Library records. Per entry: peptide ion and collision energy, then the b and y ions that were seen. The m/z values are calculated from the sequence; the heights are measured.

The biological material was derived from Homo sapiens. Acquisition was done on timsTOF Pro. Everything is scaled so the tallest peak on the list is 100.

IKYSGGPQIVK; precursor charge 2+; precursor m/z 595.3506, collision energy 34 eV
242.186|29 (b2)
405.250|100 (b3)
487.324|88 (y4)
584.377|50 (y5)
641.398|49 (y6)
698.420|50 (y7)
703.377|81 (b7)
785.452|47 (y8)
944.520|12 (b9)
948.515|55 (y9)
1076.610|55 (y10)

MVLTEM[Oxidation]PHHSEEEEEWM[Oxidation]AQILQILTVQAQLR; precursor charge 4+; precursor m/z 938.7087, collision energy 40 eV
231.116|59 (b2)
487.299|39 (y4)
574.291|28 (b5)
615.357|81 (y5)
714.426|51 (y6)
815.473|70 (y7)
928.557|25 (y8)
1041.641|18 (y9)
1114.950|100 (b18 2+)
1178.980|47 (b19 2+)
1179.529|61 (b10)
1235.522|58 (b20 2+)
1523.927|35 (y13)

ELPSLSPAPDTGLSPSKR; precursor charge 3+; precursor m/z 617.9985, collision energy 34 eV
344.211|50 (y6 2+)
487.299|43 (y4)
529.285|42 (y10 2+)
564.804|46 (y11 2+)
574.331|46 (y5)
613.330|100 (y12 2+)
656.846|29 (y13 2+)
687.415|24 (y6)
713.388|29 (y14 2+)
744.436|23 (y7)
805.431|24 (y16 2+)
845.484|14 (y8)
960.511|17 (y9)
1057.564|37 (y10)
1128.601|20 (y11)
1225.654|8 (y12)

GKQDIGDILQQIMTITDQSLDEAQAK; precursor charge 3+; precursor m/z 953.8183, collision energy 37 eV
218.150|71 (y2)
346.208|77 (y3)
417.246|76 (y4)
542.293|40 (b5)
598.817|73 (b11 2+)
603.286|63 (y11 2+)
655.359|100 (b12 2+)
661.315|65 (y6)
710.352|58 (y13 2+)
714.342|44 (b7)
720.879|63 (b13 2+)
771.403|54 (b14 2+)
774.399|45 (y7)
775.872|67 (y14 2+)
827.426|42 (b8)
861.431|60 (y8)
935.983|83 (b17 2+)
940.510|53 (b9)
989.490|40 (y9)
1104.517|79 (y10)
1205.564|68 (y11)
1222.105|63 (b22 2+)
1309.711|22 (b12)
1318.649|32 (y12)
1419.696|63 (y13)

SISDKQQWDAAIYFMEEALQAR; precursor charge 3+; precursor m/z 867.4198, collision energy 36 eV
374.215|56 (y3)
487.299|49 (y4)
531.277|45 (b5)
558.336|73 (y5)
580.273|87 (b10 2+)
615.791|77 (b11 2+)
629.300|63 (y10 2+)
659.336|38 (b6)
672.333|77 (b12 2+)
687.378|91 (y6)
753.865|55 (b13 2+)
787.394|17 (b7)
816.421|100 (y7)
827.399|87 (b14 2+)
947.461|58 (y8)
957.441|54 (b16 2+)
973.474|43 (b8)
1057.480|45 (b18 2+)
1088.501|39 (b9)
1094.530|62 (y9)
1099.539|29 (y18 2+)
1159.538|41 (b10)
1178.052|50 (b20 2+)
1200.568|53 (y20 2+)
1213.570|28 (b21 2+)
1230.575|39 (b11)
1257.593|32 (y10)
1343.659|29 (b12)

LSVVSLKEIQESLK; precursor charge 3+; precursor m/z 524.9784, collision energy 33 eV
347.229|39 (y3)
476.271|34 (y4)
487.779|75 (y8 2+)
544.322|11 (y9 2+)
587.838|58 (y10 2+)
604.330|40 (y5)
637.372|45 (y11 2+)
717.414|100 (y6)
730.422|55 (y13 2+)
846.457|34 (y7)
856.514|27 (b8)
974.552|85 (y8)
1087.636|36 (y9)
1174.668|19 (y10)

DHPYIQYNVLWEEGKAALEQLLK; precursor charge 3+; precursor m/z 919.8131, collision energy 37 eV
253.093|82 (b2)
350.146|27 (b3)
513.209|42 (b4)
626.293|83 (b5)
630.382|54 (y5)
715.349|26 (b11 2+)
743.466|63 (y6)
754.352|51 (b6)
814.456|45 (y14 2+)
885.540|8 (y8)
917.415|36 (b7)
1007.987|77 (b17 2+)
1031.458|39 (b8)
1066.573|81 (y18 2+)
1070.657|84 (y10)
1129.050|58 (b19 2+)
1193.079|93 (b20 2+)
1199.699|50 (y11)
1204.647|19 (y20 2+)
1253.173|79 (y21 2+)
1514.821|100 (y13)

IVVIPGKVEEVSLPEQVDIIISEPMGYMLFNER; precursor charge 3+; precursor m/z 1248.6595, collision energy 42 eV
425.312|99 (b4)
522.365|100 (b5)
565.273|90 (y4)
806.550|83 (b8)
809.397|53 (y6)
909.025|74 (b17 2+)
935.592|38 (b9)
972.461|72 (y7)
1014.002|85 (y17 2+)
1023.080|74 (b19 2+)
1029.482|98 (y8)
1079.622|68 (b20 2+)
1179.680|71 (b22 2+)
1191.079|94 (y20 2+)
1244.201|59 (b23 2+)
1247.621|93 (y21 2+)
1257.575|38 (y10)
1363.820|67 (b13)
1386.618|64 (y11)
1473.650|9 (y12)

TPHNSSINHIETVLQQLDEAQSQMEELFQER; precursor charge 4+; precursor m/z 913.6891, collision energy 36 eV
432.220|53 (y3)
579.289|100 (y4)
692.373|71 (y5)
715.855|91 (b13 2+)
737.358|46 (b7)
748.346|69 (y12 2+)
772.397|83 (b14 2+)
812.867|7 (y13 2+)
821.415|83 (y6)
900.455|63 (b16 2+)
950.458|45 (y7)
956.997|79 (b17 2+)
988.460|42 (b9)
1014.511|26 (b18 2+)
1081.498|78 (y8)
1101.544|49 (b10)
1114.551|77 (b20 2+)
1209.557|45 (y9)
1286.125|40 (b23 2+)
1296.589|45 (y10)
1480.688|55 (b26 2+)
1495.685|37 (y12)

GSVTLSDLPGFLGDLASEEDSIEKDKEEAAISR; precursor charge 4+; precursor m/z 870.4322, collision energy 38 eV
345.177|60 (b4)
375.235|51 (y3)
446.272|20 (y4)
738.389|96 (y13 2+)
773.404|74 (b8)
775.394|54 (y7)
903.489|100 (y8)
924.945|78 (y16 2+)
927.478|37 (b10)
968.461|92 (y17 2+)
1003.979|38 (y18 2+)
1018.516|35 (y9)
1060.521|46 (y19 2+)
1118.035|29 (y20 2+)
1203.088|80 (y22 2+)
1511.230|74 (y28 2+)

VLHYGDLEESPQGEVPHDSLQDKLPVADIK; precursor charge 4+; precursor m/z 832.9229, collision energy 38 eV
350.219|45 (b3)
513.282|20 (b4)
528.753|57 (b9 2+)
545.329|39 (y5)
642.382|52 (y6)
685.330|45 (b6)
755.466|31 (y7)
789.928|57 (y14 2+)
798.414|48 (b7)
838.454|100 (y15 2+)
887.989|30 (y16 2+)
927.457|66 (b8)
981.021|31 (y18 2+)
1045.050|52 (y19 2+)
1056.500|42 (b9)
1093.576|52 (y20 2+)
1143.532|53 (b10)